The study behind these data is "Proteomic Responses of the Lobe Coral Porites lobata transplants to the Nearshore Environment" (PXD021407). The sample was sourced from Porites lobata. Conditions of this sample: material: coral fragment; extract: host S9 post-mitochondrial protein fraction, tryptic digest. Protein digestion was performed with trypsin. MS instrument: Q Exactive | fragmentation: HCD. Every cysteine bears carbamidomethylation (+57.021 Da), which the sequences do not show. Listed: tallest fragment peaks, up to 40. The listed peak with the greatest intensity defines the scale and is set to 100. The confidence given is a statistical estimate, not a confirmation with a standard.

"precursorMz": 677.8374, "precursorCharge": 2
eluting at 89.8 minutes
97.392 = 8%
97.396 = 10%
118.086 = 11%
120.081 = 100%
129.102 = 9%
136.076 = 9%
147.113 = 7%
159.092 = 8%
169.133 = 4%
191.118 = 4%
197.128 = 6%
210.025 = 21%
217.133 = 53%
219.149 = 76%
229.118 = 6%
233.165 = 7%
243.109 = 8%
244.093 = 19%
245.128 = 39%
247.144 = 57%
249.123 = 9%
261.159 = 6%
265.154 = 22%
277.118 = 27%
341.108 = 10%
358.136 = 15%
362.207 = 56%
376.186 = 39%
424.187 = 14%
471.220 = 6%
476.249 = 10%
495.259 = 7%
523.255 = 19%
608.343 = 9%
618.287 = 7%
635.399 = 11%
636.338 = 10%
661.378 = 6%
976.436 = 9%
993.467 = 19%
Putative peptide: VFEFIDQNPFV
Confidence: 99%
Modified residues: none; Precursor mass error: -0.2 ppm; Matched intensity: 85%; Cleavages seen: 8 of 10; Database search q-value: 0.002; From protein: Acetyl-CoA hydrolase (PLOB_00008809, A0ABN8QP81); Residues: 332-342; Protein's organism: Porites lobata; Observed mass: 1353.660 Da; Order not fixed by the main ion series: V1-F2, D6-Q7
Marked peaks: y1 (118.09) | imm F (120.08) | internal-PF-CO (217.13) | a2 (219.15) | internal-ID (229.12) | internal-FI-CO (233.17) | internal-QN (243.11) | internal-DQ (244.09) | internal-PF (245.13) | b2 (247.14) | internal-FE-CO (249.12) | internal-FI (261.16) | y2 (265.15) | internal-FE (277.12) | internal-DQN (358.14) | y3 (362.21) | b3 (376.19) | internal-FEF (424.19) | internal-IDQN (471.22) | y4 (476.25) | a4 (495.26) | b4 (523.26) | a5 (608.34) | b5 (636.34) | b8-NH3 (976.44) | b8 (993.47)